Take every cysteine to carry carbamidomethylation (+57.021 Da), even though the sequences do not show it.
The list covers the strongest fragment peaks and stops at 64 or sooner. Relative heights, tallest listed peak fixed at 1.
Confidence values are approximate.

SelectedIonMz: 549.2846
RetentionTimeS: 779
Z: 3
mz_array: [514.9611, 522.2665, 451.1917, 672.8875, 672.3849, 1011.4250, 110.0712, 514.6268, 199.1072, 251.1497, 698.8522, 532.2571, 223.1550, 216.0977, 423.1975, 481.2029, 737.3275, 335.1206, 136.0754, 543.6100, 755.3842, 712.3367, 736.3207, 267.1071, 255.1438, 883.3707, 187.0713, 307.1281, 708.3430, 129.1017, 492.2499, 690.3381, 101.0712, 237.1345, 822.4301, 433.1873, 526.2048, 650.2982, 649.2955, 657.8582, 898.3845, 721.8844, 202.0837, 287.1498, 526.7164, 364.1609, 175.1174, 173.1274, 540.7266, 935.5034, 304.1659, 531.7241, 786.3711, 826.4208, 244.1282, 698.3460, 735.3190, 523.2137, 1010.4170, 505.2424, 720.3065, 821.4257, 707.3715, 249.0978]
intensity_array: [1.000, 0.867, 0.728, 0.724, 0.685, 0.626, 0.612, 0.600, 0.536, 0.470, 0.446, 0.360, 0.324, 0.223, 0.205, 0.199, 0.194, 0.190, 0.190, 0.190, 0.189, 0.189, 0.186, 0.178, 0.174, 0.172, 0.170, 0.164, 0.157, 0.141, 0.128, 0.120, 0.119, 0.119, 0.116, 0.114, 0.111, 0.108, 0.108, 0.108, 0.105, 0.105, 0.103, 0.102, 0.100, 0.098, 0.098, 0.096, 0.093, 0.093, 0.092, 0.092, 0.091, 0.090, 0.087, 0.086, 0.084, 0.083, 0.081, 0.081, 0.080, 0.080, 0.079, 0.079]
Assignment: HLGGSQQLLHNKQEG
How sure: 0.60
Observed mass: 1644.832 Da
Peak annotations: {"110.0712": "immonium H", "251.1497": "b2", "223.1550": "a2", "543.6100": "precursor-NH3+++", "712.3367": "y6", "187.0713": "y2-H2O", "708.3430": "b7", "690.3381": "b7-H2O", "101.0712": "immonium Q", "698.3460": "y13++", "821.4257": "b8"}

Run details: Origin (species): Homo sapiens. Sample details: material: sperm; extract: acid-extracted protamines, gel bands of protamine 1 and 2. Protease for the digest: trypsin. The instrument used was Orbitrap Fusion Lumos.